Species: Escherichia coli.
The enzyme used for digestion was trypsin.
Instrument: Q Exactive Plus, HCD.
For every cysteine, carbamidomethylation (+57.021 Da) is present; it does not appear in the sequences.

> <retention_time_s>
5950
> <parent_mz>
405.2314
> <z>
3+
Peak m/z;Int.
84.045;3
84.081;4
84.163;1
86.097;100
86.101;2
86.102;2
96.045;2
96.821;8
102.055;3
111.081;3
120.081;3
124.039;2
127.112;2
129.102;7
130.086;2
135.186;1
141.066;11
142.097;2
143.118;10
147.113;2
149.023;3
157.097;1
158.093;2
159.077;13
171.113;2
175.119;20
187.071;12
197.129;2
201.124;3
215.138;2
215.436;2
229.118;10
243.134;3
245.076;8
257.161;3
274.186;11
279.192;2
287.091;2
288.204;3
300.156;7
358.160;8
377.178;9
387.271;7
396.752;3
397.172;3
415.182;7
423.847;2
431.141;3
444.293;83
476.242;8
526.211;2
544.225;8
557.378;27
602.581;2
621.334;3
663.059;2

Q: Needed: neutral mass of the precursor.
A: Multiplying (m/z − 1.00728) by 3 gives a neutral mass of 1212.672 Da.

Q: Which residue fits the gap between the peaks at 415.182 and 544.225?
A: The gap amounts to 129.043; the matching residue is glutamate (E) at residue mass 129.043.

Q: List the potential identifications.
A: GELDEIIGIVR (99%)

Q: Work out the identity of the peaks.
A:
| m/z | ion |
|---|---|
| 175.119 | y1 |
| 274.186 | y2 |
| 387.271 | y3 |
| 444.293 | y4 |
| 557.378 | y5 |
| 279.192 | y5++ |
| 187.071 | b2 |
| 300.156 | b3 |
| 415.182 | b4 |
| 544.225 | b5 |
| 158.093 | y1-NH3 |
| 257.161 | y2-NH3 |
| 397.172 | b4-H2O |
| 526.211 | b5-H2O |
| 159.077 | a2 |
| 143.118 | internal IG-CO |
| 171.113 | internal IG |
| 201.124 | internal LD-CO |
| 215.138 | internal EL-CO |
| 229.118 | internal LD |
| 243.134 | internal EL |
| 245.076 | internal DE |
| 358.160 | internal ELD |
| 84.045 | immonium E-H2O |
| 86.097 | immonium L/I |
| 102.055 | immonium E |